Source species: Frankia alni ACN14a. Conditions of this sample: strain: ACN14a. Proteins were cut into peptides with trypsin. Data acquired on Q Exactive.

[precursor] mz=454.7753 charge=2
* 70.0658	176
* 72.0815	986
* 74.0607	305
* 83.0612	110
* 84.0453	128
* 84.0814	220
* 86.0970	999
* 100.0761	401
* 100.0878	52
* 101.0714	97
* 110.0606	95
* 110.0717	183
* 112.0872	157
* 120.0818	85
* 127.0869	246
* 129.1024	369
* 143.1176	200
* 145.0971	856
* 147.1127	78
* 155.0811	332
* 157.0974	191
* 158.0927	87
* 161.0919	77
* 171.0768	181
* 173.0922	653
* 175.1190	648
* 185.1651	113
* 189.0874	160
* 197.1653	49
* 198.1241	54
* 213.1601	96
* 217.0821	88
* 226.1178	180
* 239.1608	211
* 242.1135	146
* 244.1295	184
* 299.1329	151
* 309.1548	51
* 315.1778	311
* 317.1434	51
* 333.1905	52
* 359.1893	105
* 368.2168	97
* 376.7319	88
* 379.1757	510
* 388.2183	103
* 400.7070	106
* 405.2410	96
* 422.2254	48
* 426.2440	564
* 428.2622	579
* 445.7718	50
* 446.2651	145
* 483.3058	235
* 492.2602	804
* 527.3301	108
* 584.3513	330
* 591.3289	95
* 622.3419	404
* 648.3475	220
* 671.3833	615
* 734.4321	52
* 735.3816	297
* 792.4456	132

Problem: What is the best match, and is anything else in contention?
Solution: VGIGRPPGR
Assignment confidence: very high

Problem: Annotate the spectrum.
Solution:
- 70.0658: imm(P)
- 72.0815: imm(V)
- 86.0970: imm(L/I)
- 112.0872: imm(R-NH3)
- 129.1024: a_2
- 157.0974: b_2
- 158.0927: y_1-NH3
- 175.1190: y_1
- 368.2168: y_7-NH3^2
- 376.7319: y_7^2
- 405.2410: y_8^2
- 426.2440: y_4
- 445.7718: p-H2O^2
- 446.2651: p-NH3^2
- 483.3058: b_5
- 622.3419: y_6-NH3
- 734.4321: b_8
- 792.4456: y_8-NH3

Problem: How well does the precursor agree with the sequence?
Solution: Taking 454.7749 as the calculated m/z, the error equals +0.9 ppm.

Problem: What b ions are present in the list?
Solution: b2, b5 and b8.

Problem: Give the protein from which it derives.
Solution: Peptidyl-tRNA hydrolase (pth, Q0RCD6), residues 140 to 148.